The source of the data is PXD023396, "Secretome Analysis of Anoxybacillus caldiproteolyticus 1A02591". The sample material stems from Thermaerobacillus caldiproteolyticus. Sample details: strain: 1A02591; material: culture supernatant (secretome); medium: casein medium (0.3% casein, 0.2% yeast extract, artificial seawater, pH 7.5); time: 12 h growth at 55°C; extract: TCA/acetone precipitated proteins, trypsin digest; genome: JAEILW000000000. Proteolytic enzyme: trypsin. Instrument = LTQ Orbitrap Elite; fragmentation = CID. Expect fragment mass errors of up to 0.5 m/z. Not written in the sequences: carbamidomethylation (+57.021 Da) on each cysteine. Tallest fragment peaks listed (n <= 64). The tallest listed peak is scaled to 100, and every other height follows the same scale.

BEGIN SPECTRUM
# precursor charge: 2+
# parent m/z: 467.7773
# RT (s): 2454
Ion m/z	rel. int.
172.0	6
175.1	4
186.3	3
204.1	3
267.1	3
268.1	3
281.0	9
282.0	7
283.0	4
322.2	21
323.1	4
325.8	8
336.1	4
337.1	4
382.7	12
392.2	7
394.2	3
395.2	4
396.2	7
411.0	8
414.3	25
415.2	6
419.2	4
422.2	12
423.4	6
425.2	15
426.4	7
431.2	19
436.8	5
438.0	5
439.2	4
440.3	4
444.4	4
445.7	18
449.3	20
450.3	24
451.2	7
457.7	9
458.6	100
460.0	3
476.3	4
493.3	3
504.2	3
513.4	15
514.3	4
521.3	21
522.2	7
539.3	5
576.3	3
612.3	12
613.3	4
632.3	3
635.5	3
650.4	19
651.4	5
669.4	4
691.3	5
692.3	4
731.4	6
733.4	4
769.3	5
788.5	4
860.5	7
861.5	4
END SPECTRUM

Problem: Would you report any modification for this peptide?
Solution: None to report.

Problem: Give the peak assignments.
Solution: 458.6 precursor-H2O^2, 414.3 y4, 521.3 b5, 650.4 y6, 513.4 y5, 422.2 b4, 860.5 y8-NH3, 522.2 b5 isotope, 415.2 y4 isotope, 731.4 b7, 172.0 b2, 651.4 y6 isotope, 788.5 b8, 861.5 y8-NH3 isotope, 514.3 y5 isotope, 493.3 a5, 204.1 y2, 267.1 b3-H2O, 504.2 b5-NH3, 394.2 a4

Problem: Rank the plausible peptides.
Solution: GNIHVPIGK - confident

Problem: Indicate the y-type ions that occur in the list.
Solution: y2, y4, y5 and y6.

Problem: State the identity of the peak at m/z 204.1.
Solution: m/z 204.1 is due to y2, that is, the last 2 residues (GK), charge 1+.